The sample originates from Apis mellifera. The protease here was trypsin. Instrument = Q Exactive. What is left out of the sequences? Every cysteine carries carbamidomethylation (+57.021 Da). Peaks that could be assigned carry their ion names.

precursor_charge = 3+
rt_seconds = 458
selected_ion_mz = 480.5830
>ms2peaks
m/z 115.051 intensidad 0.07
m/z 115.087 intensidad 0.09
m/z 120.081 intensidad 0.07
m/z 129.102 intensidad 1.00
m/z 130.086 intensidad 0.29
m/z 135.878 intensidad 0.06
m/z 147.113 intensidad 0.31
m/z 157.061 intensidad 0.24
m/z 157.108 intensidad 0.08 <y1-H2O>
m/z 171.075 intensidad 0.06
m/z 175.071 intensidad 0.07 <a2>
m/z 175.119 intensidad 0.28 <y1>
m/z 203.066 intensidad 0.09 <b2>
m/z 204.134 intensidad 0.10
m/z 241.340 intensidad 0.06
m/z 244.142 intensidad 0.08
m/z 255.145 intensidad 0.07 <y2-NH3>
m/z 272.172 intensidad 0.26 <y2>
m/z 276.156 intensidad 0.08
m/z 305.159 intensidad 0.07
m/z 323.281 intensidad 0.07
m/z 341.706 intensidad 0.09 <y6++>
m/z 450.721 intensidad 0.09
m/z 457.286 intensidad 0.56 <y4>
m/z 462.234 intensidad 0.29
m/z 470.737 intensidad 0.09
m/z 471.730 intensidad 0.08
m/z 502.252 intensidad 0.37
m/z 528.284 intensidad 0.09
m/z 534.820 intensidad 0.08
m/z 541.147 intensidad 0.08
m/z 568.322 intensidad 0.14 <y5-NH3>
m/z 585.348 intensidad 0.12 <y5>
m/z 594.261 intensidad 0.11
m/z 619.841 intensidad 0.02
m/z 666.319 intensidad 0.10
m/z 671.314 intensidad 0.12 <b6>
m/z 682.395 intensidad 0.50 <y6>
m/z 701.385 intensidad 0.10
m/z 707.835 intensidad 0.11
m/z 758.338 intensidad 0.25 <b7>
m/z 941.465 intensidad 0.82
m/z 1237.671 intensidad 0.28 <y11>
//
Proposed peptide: SDSRPQSPQGKPR (prob. 0.99)
Share of listed intensity explained: 36%
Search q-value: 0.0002
Source protein: Titin isoform X1 (LOC408677, A0A7M7GXZ5)
Residues: 940-952
Measured neutral mass: 1438.727 Da
Order not shown by the fragments: S1-D2, S3-Q6, G10-K11